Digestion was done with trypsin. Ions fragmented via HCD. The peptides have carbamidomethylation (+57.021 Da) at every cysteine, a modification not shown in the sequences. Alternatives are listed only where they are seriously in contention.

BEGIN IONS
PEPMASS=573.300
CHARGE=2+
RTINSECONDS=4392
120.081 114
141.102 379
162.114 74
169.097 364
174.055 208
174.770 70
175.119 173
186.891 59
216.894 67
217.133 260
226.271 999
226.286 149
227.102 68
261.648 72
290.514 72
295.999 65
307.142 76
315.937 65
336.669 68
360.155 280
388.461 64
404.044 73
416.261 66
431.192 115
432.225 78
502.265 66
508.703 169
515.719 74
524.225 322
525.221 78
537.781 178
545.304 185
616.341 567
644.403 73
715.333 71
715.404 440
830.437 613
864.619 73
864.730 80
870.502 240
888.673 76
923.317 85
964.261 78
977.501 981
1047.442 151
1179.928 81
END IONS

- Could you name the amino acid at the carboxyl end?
  R = arginine.

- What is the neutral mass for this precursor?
  1144.585 Da [(m/z − 1.00728) × 2].

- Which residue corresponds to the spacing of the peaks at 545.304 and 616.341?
  A gap of 71.037 fits alanine (A), residue mass 71.037.

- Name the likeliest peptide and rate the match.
  1. APFDVAELQR | 99%

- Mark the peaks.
  175.119: y(1), 416.261: y(3), 545.304: y(4), 616.341: y(5), 715.404: y(6), 830.437: y(7), 977.501: y(8), 537.781: y(9)^2+, 169.097: b(2), 431.192: b(4), 141.102: a(2), 360.155: PFD internal, 120.081: immonium F

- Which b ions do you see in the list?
  b2 and b4.

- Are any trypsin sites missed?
  Missed cleavages: none.

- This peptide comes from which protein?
  Acyl-coenzyme A oxidase (CHLRE_11g467350v5, A0A2K3D821, Chlamydomonas reinhardtii), residues 27 to 36.